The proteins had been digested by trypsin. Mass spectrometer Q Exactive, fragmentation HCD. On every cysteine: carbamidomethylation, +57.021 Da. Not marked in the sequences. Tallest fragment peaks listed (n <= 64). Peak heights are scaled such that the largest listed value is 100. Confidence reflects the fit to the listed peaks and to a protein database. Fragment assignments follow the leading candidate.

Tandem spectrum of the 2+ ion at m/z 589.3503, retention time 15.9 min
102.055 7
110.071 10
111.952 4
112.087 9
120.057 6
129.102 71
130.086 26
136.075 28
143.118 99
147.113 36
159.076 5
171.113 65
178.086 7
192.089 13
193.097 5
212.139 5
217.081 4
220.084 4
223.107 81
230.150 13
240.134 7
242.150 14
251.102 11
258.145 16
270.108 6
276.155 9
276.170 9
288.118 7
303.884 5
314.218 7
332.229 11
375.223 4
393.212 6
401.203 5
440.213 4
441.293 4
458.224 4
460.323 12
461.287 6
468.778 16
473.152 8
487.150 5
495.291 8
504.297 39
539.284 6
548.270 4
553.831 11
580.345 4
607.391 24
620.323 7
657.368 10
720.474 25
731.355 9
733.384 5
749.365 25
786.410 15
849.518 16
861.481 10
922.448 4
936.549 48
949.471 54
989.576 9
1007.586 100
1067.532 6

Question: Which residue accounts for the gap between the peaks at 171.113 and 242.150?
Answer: Between the peaks lies a gap of 71.037, matching alanine (A), for which the residue mass is 71.037.

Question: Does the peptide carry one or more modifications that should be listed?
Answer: No, nothing to report.

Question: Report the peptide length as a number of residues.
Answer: It has 11 residues.

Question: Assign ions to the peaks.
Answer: y1 +K at 147.11, y3 +GK at 332.23, y4 +K at 460.32, y5 +F at 607.39, y6 +I at 720.47, y7 +E at 849.52, y8 +S at 936.55, y8(2+) at 468.78, y9 +A at 1007.59, y9(2+) at 504.30, y10(2+) +V at 553.83, b2 +AV at 171.11, b3 +A at 242.15, b5 +SE at 458.22, y1-H2O at 129.10, y1-NH3 at 130.09, y3-H2O at 314.22, y9-H2O at 989.58, y9-H2O(2+) at 495.29, b5-H2O at 440.21, a2 at 143.12, prec-H2O(2+) at 580.35, internal-AS at 159.08, internal-SE at 217.08, internal-VAS-H2O at 240.13, internal-VAS at 258.15, internal-ASE-H2O at 270.11, internal-FK at 276.17, internal-ASE at 288.12, internal-ASEI at 401.20, internal-FKGK at 461.29, immonium E at 102.06

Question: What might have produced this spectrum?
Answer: AVASEIFKGKK
Certainty: 0.99

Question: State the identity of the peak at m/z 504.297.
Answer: The peak at m/z 504.297 comes from y9(2+), that is, the last 9 residues (ASEIFKGKK), charge 2+.

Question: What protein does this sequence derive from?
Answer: Unconventional myosin-Ic (MYO1C, O00159), residues 875 to 885.